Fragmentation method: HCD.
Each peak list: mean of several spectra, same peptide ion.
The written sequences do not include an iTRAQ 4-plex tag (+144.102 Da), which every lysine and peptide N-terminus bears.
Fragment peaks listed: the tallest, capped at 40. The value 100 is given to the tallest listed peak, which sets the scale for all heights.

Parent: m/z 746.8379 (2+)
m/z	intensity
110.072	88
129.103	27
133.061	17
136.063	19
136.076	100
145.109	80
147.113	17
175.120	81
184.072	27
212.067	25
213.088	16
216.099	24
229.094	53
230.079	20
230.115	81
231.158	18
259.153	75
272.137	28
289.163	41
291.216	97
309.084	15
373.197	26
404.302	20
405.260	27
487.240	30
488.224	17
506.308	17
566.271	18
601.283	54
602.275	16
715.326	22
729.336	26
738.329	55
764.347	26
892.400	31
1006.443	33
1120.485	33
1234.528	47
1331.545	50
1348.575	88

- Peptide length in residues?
  10 residues in total.

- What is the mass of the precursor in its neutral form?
  Taking the proton mass 1.00728 off the m/z and then multiplying by 2 gives 1491.661 Da.

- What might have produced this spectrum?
  NNNNYYYNNR
ID confidence: 98%

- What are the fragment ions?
  136.076 = Y immonium; 145.109 = whole tag; 175.120 = y1; 229.094 = int. NN; 231.158 = a1; 259.153 = b1; 272.137 = y2-NH3; 289.163 = y2; 373.197 = b2; 487.240 = b3; 566.271 = y4; 601.283 = b4; 729.336 = y5; 738.329 = prec-NH3++; 764.347 = b5; 892.400 = y6; 1006.443 = y7; 1120.485 = y8; 1234.528 = y9